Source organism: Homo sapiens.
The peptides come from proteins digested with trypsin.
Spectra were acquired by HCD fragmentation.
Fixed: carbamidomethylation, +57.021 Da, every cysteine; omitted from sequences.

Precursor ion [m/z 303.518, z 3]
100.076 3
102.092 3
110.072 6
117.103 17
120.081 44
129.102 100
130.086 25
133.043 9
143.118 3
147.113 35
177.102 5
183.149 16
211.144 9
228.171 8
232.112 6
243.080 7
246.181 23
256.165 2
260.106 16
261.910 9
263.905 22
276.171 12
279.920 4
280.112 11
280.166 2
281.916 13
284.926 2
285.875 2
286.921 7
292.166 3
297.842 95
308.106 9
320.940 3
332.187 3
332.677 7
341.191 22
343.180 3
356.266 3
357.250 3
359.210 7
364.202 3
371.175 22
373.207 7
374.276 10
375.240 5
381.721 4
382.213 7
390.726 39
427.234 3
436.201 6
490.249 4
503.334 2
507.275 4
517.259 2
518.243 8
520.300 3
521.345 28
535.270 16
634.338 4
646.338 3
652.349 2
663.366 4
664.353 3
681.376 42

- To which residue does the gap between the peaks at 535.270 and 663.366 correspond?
  The gap comes to 128.096. The residue that fits is lysine (K), residue mass 128.095.

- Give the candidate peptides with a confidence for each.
  KVCFKVK, 99%

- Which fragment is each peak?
  147.113  y1
246.181  y2
374.276  y3
521.345  y4
681.376  y5
341.191  y5²⁺
390.726  y6²⁺
228.171  b2
535.270  b4
663.366  b5
332.187  b5²⁺
381.721  b6²⁺
129.102  y1-H2O
130.086  y1-NH3
356.266  y3-H2O
357.250  y3-NH3
503.334  y4-H2O
664.353  y5-NH3
332.677  y5-NH3²⁺
382.213  y6-NH3²⁺
211.144  b2-NH3
371.175  b3-NH3
517.259  b4-H2O
518.243  b4-NH3
646.338  b5-NH3
373.207  b6-NH3²⁺
507.275  a4
297.842  precursor-NH3³⁺
232.112  internal VC-CO
260.106  internal VC
276.171  internal FK
280.112  internal CF-CO
308.106  internal CF
375.240  internal FKV
436.201  internal CFK
120.081  F immonium
133.043  C(cam) immonium

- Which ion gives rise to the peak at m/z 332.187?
  The identity of the m/z 332.187 peak is b5²⁺: the first 5 residues (KVCFK), charge 2+.

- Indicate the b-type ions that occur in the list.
  b2, b4, b5 and b6.

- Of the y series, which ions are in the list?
  y1, y2, y3, y4, y5 and y6.